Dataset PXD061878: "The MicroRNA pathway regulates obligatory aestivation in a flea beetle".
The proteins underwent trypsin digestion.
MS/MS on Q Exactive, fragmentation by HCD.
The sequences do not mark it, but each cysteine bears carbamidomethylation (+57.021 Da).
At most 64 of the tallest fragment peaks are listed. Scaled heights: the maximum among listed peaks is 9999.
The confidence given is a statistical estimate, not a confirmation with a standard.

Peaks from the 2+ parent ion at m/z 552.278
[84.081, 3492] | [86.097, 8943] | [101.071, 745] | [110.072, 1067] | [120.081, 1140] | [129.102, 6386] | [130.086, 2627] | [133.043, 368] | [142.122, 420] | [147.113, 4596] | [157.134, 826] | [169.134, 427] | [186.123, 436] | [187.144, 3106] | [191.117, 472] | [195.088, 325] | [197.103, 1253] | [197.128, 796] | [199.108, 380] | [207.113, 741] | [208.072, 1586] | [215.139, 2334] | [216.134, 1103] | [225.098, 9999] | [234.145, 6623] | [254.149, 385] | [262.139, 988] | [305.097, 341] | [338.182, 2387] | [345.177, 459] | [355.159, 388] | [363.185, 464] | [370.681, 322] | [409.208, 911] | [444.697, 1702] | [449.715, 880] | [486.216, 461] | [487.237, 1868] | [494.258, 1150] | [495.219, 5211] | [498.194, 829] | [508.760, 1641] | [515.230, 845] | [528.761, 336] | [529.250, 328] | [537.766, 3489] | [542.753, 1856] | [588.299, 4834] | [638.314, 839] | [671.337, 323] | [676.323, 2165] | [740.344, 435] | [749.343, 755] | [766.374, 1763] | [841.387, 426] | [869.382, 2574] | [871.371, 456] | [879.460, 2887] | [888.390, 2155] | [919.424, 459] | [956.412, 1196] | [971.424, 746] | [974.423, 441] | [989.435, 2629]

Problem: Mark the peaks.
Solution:
imm(K-NH3): 84.081
imm(L/I): 86.097
imm(Q): 101.071
imm(H): 110.072
imm(F): 120.081
y1-H2O: 129.102
y1-NH3: 130.086
y1: 147.113
a2: 197.103
b2: 225.098
y2: 262.139
b3: 338.182
y3: 409.208
y8^2: 508.760
y5: 638.314
y6-NH3: 749.343
y6: 766.374
y7: 879.460

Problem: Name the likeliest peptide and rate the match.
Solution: SHIQTQFDK, high, 99%